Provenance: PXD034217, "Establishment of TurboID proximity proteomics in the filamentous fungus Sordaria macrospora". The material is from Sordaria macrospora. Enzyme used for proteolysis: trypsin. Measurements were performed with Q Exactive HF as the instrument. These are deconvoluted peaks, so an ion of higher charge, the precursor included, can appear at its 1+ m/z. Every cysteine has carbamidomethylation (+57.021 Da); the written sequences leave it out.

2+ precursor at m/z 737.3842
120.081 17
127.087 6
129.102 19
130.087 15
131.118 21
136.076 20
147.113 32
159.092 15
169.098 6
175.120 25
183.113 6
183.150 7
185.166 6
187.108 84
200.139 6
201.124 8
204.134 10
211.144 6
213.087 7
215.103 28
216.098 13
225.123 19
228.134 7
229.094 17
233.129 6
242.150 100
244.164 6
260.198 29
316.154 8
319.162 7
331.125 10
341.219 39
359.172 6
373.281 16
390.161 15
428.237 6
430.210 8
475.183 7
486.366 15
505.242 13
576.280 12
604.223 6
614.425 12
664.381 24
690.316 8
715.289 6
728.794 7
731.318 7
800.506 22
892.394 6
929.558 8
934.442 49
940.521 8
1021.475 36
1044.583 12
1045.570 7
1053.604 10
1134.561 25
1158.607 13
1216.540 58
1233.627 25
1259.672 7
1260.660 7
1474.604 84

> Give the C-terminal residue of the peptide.
K (lysine).

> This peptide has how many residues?
The peptide is 12 residues long.

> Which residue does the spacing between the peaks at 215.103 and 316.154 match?
The separation is 101.051, consistent with threonine (T) at residue mass 101.048.

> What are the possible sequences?
DVTNDEWQLIIK (prob. 99%)

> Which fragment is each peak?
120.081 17 ?
127.087 6 ?
129.102 19 y1-H2O
130.087 15 y1-NH3
131.118 21 ?
136.076 20 ?
147.113 32 y1
159.092 15 Imm-W
169.098 6 ?
175.120 25 ?
183.113 6 ?
183.150 7 ?
185.166 6 ?
187.108 84 a2
200.139 6 ?
201.124 8 ?
204.134 10 ?
211.144 6 ?
213.087 7 ?
215.103 28 b2
216.098 13 ?
225.123 19 ?
228.134 7 ?
229.094 17 ?
233.129 6 ?
242.150 100 ?
244.164 6 ?
260.198 29 y2
316.154 8 b3
319.162 7 ?
331.125 10 internal TND
341.219 39 ?
359.172 6 ?
373.281 16 y3
390.161 15 ?
428.237 6 ?
430.210 8 ?
475.183 7 ?
486.366 15 y4
505.242 13 ?
576.280 12 ?
604.223 6 ?
614.425 12 y5
664.381 24 ?
690.316 8 ?
715.289 6 ?
728.794 7 ?
731.318 7 ?
800.506 22 y6
892.394 6 ?
929.558 8 ?
934.442 49 ?
940.521 8 ?
1021.475 36 ?
1044.583 12 y8
1045.570 7 ?
1053.604 10 ?
1134.561 25 ?
1158.607 13 ?
1216.540 58 ?
1233.627 25 ?
1259.672 7 y10
1260.660 7 ?
1474.604 84 ?

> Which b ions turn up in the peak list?
b2 and b3.